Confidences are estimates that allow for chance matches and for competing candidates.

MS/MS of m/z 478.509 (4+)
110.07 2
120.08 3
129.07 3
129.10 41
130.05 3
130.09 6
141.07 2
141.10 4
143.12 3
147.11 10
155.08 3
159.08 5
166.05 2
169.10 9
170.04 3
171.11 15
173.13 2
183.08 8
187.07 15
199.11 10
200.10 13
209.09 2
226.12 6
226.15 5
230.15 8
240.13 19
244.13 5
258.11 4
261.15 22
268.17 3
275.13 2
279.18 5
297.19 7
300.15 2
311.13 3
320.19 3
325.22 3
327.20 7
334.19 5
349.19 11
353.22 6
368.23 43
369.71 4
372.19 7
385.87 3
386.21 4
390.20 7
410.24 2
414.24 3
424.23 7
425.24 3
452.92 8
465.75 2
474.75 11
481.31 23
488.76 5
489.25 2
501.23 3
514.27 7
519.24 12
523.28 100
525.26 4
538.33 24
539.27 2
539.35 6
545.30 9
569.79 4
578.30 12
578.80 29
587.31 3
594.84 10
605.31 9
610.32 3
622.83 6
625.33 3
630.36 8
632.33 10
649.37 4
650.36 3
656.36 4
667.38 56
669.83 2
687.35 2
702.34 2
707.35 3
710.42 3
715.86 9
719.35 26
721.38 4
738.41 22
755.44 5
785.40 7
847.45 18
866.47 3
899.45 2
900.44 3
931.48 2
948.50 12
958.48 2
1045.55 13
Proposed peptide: KPAALGEAQPTKSLEENK (99%)
Modified residues: none
Chemical formula: C82H139N23O29
Monoisotopic mass: 1910.0109 Da
Cleavages seen: 16 of 17
Precursor neutral mass: 1910.007 Da
Peaks accounted for:
129.10 → y1-H2O
130.09 → y1-NH3
141.10 → PA-CO internal
143.12 → LG-CO internal
147.11 → y1
159.08 → GE-CO internal
169.10 → PA internal
171.11 → LG internal
187.07 → GE internal
199.11 → PT internal
200.10 → AQ internal
226.12 → QP internal
226.15 → b2
230.15 → TK internal
240.13 → PAA internal
244.13 → y2-NH3
258.11 → GEA internal
261.15 → y2
279.18 → b3-H2O
297.19 → b3
300.15 → LGE internal
327.20 → PTK internal
334.19 → b7²⁺
349.19 → y9³⁺
353.22 → PAAL internal
368.23 → b4
369.71 → b8²⁺
372.19 → y3-H2O
390.20 → y3
410.24 → PAALG internal
414.24 → PTKS internal
424.23 → y7²⁺
465.75 → y8-H2O²⁺
474.75 → y8²⁺
481.31 → b5
501.23 → y4-H2O
514.27 → y9-H2O²⁺
519.24 → y4
523.28 → y9²⁺
538.33 → b6
578.30 → y10-H2O²⁺
578.80 → y10-NH3²⁺
587.31 → y10²⁺
622.83 → y11²⁺
632.33 → y5
649.37 → b7-H2O
656.36 → PTKSLE internal
667.38 → b7
687.35 → y12²⁺
707.35 → y13-NH3²⁺
710.42 → a8
715.86 → y13²⁺
719.35 → y6
738.41 → b8
847.45 → y7
866.47 → b9
931.48 → y8-NH3
948.50 → y8
1045.55 → y9

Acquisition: The sample: run type: standard. Dissociation method: HCD. The sample consists of synthetic peptides.